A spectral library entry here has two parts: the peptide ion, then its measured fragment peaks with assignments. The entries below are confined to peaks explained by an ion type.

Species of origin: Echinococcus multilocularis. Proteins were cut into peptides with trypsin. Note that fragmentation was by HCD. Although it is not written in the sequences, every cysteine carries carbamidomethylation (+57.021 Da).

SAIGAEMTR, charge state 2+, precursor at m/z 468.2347
    86.097	1.000 [imm. L/I]
    664.308	0.467 [y6+]
    175.119	0.272 [y1+]
    131.082	0.206 [a2+]
    84.045	0.192 [imm. E-H2O]
    159.077	0.122 [b2+]
    101.071	0.095 [internal GA-CO]
    244.166	0.087 [a3+]
    777.391	0.083 [y7+]
    102.055	0.076 [imm. E]
    607.285	0.075 [y5+]
    407.206	0.058 [y3+]
    129.066	0.052 [internal GA]
    536.247	0.049 [y4+]
    158.092	0.045 [y1-NH3+]
    74.061	0.044 [imm. T]
    171.112	0.043 [internal IG]
Reliability: near certain

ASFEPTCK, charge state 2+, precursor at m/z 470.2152
    120.081	1.000 [imm. F]
    505.243	0.616 [y4+]
    131.081	0.278 [a2+]
    307.142	0.270 [y2+]
    249.123	0.266 [internal FE-CO]
    207.112	0.221 [internal SF-CO]
    277.117	0.169 [internal FE]
    159.076	0.154 [b2+]
    616.276	0.145 [y5-H2O+]
    288.134	0.127 [b3-H2O+]
    408.189	0.115 [y3+]
    487.231	0.112 [y4-H2O+]
    235.107	0.102 [internal SF]
    70.066	0.083 [imm. P]
    129.102	0.076 [y1-H2O+]
    341.128	0.068 [internal PTC-H2O]
    147.113	0.065 [y1+]
    634.281	0.061 [y5+]
    289.133	0.060 [y2-H2O+]
    781.354	0.051 [y6+]
    133.043	0.048 [imm. C(cam)]
    199.108	0.042 [internal PT]
    359.137	0.035 [internal PTC]
    102.055	0.032 [imm. E]
    84.081	0.030 [imm. K-NH3]
    262.085	0.028 [internal TC]
    217.098	0.027 [internal SF-H2O]
    364.150	0.026 [internal SFE]
    141.066	0.025 [b2-H2O+]
    171.112	0.024 [internal PT-CO]
Reliability: near certain